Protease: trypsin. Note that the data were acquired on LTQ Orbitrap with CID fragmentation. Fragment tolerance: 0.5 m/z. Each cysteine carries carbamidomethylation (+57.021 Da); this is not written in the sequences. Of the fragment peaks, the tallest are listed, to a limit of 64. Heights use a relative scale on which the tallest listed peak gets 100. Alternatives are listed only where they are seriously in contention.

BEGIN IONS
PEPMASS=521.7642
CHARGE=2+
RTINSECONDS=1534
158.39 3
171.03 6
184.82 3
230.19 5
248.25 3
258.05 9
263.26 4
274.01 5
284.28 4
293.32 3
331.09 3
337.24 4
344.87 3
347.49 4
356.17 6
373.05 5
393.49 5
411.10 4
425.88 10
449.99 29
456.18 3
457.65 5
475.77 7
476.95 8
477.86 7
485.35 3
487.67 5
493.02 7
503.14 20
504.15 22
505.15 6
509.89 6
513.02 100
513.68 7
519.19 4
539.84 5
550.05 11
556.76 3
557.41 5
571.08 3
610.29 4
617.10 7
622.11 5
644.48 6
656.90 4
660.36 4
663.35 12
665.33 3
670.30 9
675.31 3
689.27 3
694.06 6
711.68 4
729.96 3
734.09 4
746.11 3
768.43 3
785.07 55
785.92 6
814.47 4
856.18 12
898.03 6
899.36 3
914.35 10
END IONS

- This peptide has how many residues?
  It contains 9 residues.

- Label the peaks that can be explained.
  425.88 (y_4); 670.30 (y_6); 785.07 (y_7); 856.18 (y_8); 258.05 (b_2); 373.05 (b_3); 617.10 (b_5); 513.02 (precursor-H2O++); 785.92 (y_7 13C)

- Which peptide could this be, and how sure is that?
  WADLMAAHK
Confidence: 98%

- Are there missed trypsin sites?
  No missed cleavages.

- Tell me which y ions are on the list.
  y4, y6, y7 and y8.

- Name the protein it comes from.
  Peptide/nickel transport system substrate-binding protein/oligopeptide transport system substrate-binding protein (C8U37_10839, A0A2T5IKX0), residues 496 to 504.